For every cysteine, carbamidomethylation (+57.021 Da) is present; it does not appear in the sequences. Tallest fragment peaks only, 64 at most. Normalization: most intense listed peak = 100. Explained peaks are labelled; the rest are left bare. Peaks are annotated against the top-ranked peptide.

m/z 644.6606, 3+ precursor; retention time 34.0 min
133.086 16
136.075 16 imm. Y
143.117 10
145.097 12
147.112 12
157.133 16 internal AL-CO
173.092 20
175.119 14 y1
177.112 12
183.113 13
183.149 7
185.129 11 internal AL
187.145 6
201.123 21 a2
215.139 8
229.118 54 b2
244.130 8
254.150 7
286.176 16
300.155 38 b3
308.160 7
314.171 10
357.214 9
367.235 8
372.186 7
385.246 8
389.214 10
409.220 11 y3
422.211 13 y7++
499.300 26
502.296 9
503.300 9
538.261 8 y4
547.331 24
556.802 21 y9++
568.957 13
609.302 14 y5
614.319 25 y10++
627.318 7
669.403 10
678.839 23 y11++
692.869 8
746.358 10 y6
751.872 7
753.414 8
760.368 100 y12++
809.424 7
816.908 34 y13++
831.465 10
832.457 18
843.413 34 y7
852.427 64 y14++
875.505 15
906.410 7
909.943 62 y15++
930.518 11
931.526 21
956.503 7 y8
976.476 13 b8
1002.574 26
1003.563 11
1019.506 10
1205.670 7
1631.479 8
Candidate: LDALYEDRIPHAEFSR [99%]
Modified residues: none | Chemical formula: C86H130N24O27 | Calculated mass: 1930.9537 Da | Error: +3.2 ppm | Protein: Uncharacterized protein (ANACAC_01049, B0MBM8) | Protein positions: 75-90 | Taxon: Anaerostipes caccae | Neutral mass: 1930.960 Da | Order not fixed by the main ion series: F14-S15
Likely interfering peptide: TAIAVDTIINQK, charge 2, m/z 643.87; its peaks: y1 147.112, b2 173.092, b3 286.176, b4 357.214, y3 389.214, y4 502.296

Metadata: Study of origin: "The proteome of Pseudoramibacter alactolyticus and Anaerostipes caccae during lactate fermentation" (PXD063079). The study covers Anaerostipes caccae and Pseudoramibacter alactolyticus. Sample details: material: cells; time: mid-exponential phase. The proteins underwent trypsin digestion. Mass spectrometer: Q Exactive. Fragmentation method: HCD.